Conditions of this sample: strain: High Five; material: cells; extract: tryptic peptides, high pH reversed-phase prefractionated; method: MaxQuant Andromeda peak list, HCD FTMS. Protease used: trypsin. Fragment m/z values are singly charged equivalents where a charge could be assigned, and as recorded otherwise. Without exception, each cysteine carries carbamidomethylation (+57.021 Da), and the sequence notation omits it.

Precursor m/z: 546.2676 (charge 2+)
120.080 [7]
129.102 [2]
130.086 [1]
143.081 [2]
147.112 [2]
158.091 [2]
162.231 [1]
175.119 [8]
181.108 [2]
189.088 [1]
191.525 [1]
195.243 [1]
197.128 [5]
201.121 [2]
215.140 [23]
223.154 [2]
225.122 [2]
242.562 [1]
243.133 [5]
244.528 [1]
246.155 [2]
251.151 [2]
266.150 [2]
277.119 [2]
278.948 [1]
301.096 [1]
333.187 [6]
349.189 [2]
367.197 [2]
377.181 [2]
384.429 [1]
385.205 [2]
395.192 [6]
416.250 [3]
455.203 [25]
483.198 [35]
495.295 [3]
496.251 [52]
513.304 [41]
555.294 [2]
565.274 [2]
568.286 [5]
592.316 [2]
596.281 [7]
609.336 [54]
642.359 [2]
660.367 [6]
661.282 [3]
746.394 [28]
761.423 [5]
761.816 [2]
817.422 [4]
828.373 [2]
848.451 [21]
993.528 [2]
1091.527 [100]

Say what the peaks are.
y1 175.12, y2 246.16, y3 333.19, y4 496.25, y5 609.34, y6 746.39, b4 483.20, b5 596.28, y1-NH3 158.09, b7-H2O 828.37, a4 455.20, a5 568.29, precursor 1091.53

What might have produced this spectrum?
(-17.03)-QYAHIYSAR
Confidence: 0.99

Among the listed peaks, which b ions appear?
b4 and b5.

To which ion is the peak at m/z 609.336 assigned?
That peak, m/z 609.336, is y5: the last 5 residues (IYSAR), charge 1+.